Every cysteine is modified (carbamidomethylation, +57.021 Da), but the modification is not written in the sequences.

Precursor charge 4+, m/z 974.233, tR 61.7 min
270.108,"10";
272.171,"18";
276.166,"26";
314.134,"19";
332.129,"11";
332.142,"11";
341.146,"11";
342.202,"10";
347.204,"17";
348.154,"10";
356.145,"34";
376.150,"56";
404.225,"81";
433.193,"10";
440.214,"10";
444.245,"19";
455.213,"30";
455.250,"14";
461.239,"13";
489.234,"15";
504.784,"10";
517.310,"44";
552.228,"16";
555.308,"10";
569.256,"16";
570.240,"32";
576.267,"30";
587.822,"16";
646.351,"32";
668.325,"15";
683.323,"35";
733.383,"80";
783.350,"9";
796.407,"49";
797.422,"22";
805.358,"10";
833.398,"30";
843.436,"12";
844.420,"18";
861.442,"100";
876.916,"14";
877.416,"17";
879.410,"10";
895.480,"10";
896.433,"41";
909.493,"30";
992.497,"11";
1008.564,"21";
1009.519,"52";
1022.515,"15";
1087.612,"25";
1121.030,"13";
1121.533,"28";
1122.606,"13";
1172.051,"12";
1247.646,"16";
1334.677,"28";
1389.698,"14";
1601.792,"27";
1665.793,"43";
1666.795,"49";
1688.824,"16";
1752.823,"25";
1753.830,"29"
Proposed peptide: VNPEEVDLIIVTTETPDYLSPSM(ox)SCLIQSEIGATR, near certain, 99%
Monoisotopic mass: 3892.8962 Da
Bonds covered: 20 of 34
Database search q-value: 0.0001
Ion assignments: 276.166 = y_2, 314.134 = internal TPD, 332.129 = internal PSM(ox), 332.142 = internal TTE, 341.146 = internal NPE, 342.202 = internal DLI, 347.204 = y_3, 356.145 = internal PEE, 376.150 = internal PDY, 404.225 = y_4, 433.193 = internal TTET, 440.214 = b_4, 455.213 = internal PEEV, 461.239 = internal YLSP, 489.234 = internal PDYL, 517.310 = y_5, 552.228 = b_5-NH3, 569.256 = b_5, 570.240 = internal PEEVD, 576.267 = internal PDYLS, 646.351 = y_6, 668.325 = b_6, 683.323 = internal PEEVDL, 733.383 = y_7, 783.350 = b_7, 833.398 = y_15++, 843.436 = y_8-H2O, 844.420 = y_8-NH3, 861.442 = y_8, 876.916 = y_16++, 877.416 = y_16++ iso1, 879.410 = b_8-NH3, 896.433 = b_8, 992.497 = b_9-NH3, 1009.519 = b_9, 1087.612 = y_10, 1121.030 = y_20++, 1121.533 = y_20++ iso1, 1122.606 = b_10, 1247.646 = y_11, 1334.677 = y_12, 1601.792 = y_15-CH4SO, 1665.793 = y_15, 1666.795 = y_15 iso1, 1688.824 = y_16-CH4SO, 1752.823 = y_16, 1753.830 = y_16 iso1

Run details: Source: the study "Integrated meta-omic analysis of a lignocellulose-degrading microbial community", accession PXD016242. Experimental condition: organism: SEM1b microbial consortium (Ruminiclostridium thermocellum, Coprothermobacter proteolyticus, Methanothermobacter thermautotrophicus and others); material: cells from culture; medium: spruce cellulose medium; time: 13 h. The sample was digested using trypsin. Note that the data were acquired on Q Exactive with HCD fragmentation.